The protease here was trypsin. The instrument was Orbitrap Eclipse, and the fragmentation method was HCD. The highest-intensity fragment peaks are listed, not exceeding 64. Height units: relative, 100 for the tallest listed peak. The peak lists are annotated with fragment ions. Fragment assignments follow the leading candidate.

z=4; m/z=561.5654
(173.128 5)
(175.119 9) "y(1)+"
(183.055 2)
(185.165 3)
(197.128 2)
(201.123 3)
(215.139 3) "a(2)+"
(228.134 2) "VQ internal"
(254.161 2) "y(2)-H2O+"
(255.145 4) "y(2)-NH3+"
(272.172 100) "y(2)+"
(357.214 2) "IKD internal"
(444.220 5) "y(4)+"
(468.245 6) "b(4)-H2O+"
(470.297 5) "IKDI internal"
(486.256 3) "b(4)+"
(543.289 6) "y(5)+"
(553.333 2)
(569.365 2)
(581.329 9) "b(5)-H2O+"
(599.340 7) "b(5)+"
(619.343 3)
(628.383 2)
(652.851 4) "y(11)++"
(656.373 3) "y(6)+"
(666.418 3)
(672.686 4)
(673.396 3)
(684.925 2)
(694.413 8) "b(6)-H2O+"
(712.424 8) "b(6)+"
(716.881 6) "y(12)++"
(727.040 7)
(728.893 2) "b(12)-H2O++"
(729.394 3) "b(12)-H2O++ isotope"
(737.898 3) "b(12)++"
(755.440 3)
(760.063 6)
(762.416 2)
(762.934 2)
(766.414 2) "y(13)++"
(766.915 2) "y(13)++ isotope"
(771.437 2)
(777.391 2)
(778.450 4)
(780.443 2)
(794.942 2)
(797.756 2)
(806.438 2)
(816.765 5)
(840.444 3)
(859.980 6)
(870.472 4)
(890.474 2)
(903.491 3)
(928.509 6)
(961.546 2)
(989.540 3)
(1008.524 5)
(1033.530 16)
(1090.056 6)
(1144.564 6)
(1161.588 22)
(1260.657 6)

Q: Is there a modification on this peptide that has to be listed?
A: No, there is none to report.

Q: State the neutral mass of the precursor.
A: The neutral mass is 2242.232 Da, from (m/z − 1.00728) × 4.

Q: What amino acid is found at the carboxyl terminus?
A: R = arginine.

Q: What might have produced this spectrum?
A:
1) EIKDILVQYDRTLLVGDPR [99%]

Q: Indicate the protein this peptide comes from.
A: Small ribosomal subunit protein uS9 (RpS16, Q9W237), residues 109 to 127.

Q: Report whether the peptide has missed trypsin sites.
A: Cleavage was missed after K3 and R11, for a total of 2.